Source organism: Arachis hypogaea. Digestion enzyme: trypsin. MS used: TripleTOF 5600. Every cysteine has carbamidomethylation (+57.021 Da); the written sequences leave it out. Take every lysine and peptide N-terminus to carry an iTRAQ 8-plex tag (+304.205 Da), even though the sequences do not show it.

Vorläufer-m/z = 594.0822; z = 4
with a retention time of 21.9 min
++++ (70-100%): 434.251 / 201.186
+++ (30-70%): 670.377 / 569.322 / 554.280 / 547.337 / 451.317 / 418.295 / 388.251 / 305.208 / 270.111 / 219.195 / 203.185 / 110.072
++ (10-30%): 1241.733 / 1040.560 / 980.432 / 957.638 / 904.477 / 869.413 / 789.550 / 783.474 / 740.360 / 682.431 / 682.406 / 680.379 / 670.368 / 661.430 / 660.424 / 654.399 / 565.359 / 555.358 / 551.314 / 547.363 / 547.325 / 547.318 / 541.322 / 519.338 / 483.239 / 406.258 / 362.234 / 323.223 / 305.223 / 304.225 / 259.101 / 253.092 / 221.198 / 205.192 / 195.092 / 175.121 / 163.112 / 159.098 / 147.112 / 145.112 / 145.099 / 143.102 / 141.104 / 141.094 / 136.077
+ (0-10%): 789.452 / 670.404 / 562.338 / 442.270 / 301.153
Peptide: EIIEDIDKEDNK
Assignment confidence: very strong
Modifications: only the fixed ones
Calculated mass: 2372.3203 Da
Share of listed intensity explained: 23%
Backbone bonds with an ion: 9 of 11
Measured neutral mass: 2372.300 Da
Order not shown by the fragments: I6-D7, K8-E9
Matched peaks:
m/z 451.32: y1
m/z 565.36: y2
m/z 680.38: y3
m/z 1241.73: y5
m/z 434.25: b1
m/z 547.34: b2
m/z 660.42: b3
m/z 789.45: b4
m/z 904.48: b5
m/z 670.37: y6-17^2+
m/z 406.26: a1
m/z 519.34: a2
Likely co-fragmented peptide: LHDLQEWAGHNR/3 at m/z 593.97, with y4 483.24, y5 554.28, b3 670.38, y6 740.36, b6 1040.56